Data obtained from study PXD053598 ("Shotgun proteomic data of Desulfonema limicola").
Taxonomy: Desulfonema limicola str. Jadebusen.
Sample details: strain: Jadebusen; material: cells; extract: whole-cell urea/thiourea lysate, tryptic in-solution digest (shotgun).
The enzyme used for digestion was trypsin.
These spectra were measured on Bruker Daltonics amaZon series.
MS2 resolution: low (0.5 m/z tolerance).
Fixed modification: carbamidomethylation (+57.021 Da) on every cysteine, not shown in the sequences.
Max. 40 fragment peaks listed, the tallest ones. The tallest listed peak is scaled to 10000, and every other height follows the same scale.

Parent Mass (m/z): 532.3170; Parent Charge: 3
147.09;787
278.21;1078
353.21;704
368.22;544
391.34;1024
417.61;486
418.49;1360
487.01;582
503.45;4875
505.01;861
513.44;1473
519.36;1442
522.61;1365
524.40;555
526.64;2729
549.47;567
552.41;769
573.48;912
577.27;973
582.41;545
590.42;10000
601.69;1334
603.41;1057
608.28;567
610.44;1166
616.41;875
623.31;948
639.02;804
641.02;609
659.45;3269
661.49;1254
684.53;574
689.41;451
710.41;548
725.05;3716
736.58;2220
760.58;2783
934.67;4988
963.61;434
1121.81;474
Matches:
* VQNPLALVVAAQIMK, probability 99%
Modifications: none
Precursor error: +1.0 ppm
Cleavages seen: 11 of 14
Taxon: Desulfonema limicola
Observed mass: 1593.929 Da
Order not fixed by the main ion series: V1-Q2, N3-L5
Annotation:
* 147.09 = y_1 +K
* 278.21 = y_2 +M
* 391.34 = y_3 +I
* 519.36 = y_4 +Q
* 590.42 = y_5 +A
* 661.49 = y_6 +A
* 760.58 = y_7 +V
* 487.01 = y_9^2+ +LV
* 522.61 = y_10^2+ +A
* 684.53 = y_13^2+ +NPL
* 552.41 = b_5
* 623.31 = b_6 +A
* 736.58 = b_7 +L
* 418.49 = b_8^2+ +V
* 934.67 = b_9 +V
* 503.45 = b_10^2+ +A
* 659.45 = b_13^2+ +AQI
* 725.05 = b_14^2+ +M
* 573.48 = y_5-17
* 524.40 = a_5
* 526.64 = p-18^3+